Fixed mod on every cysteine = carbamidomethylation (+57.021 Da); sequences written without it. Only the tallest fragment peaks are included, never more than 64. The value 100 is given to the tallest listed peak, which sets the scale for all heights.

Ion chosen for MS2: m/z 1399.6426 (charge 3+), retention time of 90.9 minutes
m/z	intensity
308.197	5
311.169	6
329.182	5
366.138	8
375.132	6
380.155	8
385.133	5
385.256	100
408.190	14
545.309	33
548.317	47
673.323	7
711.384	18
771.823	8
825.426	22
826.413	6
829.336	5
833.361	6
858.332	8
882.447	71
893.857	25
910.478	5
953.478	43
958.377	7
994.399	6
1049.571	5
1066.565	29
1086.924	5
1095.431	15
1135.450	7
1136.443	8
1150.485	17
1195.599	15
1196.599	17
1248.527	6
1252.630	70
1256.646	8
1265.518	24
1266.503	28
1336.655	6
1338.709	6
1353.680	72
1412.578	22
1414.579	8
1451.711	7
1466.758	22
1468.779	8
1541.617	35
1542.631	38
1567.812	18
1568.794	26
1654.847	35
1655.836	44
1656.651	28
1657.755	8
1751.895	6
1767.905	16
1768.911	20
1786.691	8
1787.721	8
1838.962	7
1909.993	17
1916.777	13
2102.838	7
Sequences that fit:
1. YPFPPACTSEDFENMEADSVAALSTLTGELAGNYYPLR 0.99
PTMs: only the fixed ones
Calculated monoisotopic mass: 4195.9031 Da
Matched intensity: 72%
From protein: Arginine kinase (DPMN_045310, A0A9D4I1A3)
Protein positions: 540-577
Measured neutral mass: 4195.906 Da
Assignments: 385.256 = y3; 548.317 = y4; 711.384 = y5; 825.426 = y6; 882.447 = y7; 953.478 = y8; 1066.565 = y9; 1195.599 = y10; 1252.630 = y11; 1353.680 = y12; 1466.758 = y13; 1567.812 = y14; 1654.847 = y15; 1767.905 = y16; 1838.962 = y17; 1909.993 = y18; 408.190 = b3; 673.323 = b6; 833.361 = b7; 1150.485 = b10; 1265.518 = b11; 1412.578 = b12; 1541.617 = b13; 1786.691 = b15; 1336.655 = y12-17; 329.182 = internal SVAA; 375.132 = internal ENM; 1196.599 = y10 isotope; 1542.631 = b13 isotope; 1655.836 = y15 isotope; 1768.911 = y16 isotope

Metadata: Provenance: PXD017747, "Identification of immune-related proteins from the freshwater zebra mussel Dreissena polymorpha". The sample comes from Dreissena polymorpha. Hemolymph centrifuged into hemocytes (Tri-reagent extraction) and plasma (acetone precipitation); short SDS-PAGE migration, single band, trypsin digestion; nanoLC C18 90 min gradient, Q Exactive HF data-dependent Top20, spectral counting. enzyme=trypsin. Recorded on Q Exactive HF.